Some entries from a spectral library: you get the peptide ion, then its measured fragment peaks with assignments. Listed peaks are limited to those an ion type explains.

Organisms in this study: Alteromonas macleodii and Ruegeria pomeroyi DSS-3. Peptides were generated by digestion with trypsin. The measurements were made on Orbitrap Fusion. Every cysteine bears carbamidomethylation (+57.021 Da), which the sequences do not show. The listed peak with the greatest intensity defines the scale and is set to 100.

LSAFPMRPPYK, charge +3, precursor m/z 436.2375
173.13	26.4 [a2+]
183.11	11.2 [b2-H2O+]
201.12	22.3 [b2+]
254.15	10.6 [b3-H2O+]
272.16	5.0 [b3+]
385.20	23.1 [internal PMR]
444.74	65.6 [y7++]
504.28	18.6 [y4+]
518.28	10.3 [y8++]
660.38	9.5 [y5+]
742.37	11.7 [internal PMRPPY]
791.42	24.0 [y6+]
871.45	7.8 [y7-NH3+]
888.48	100.0 [y7+]
1035.54	6.6 [y8+]
Conf.: 0.99

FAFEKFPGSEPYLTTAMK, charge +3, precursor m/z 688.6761
191.12	100.0 [a2+]
219.11	64.3 [b2+]
261.12	31.1 [y2-NH3+]
278.15	21.1 [y2+]
349.19	15.9 [y3+]
366.18	10.6 [b3+]
371.16	23.1 [internal PGSE]
374.21	13.4 [internal PYL]
405.21	26.9 [y7-H2O++]
450.24	22.4 [y4+]
462.75	45.7 [y8++]
551.29	44.5 [y5+]
552.28	47.2 [internal FEKF]
623.32	17.1 [b5+]
647.34	14.2 [y6-NH3+]
664.37	59.0 [y6+]
770.39	23.1 [b6+]
827.43	45.8 [y7+]
924.48	92.7 [y8+]
1140.54	18.5 [b10+]
1276.62	9.6 [y12-H2O+]
1294.63	58.5 [y12+]
Conf.: 0.99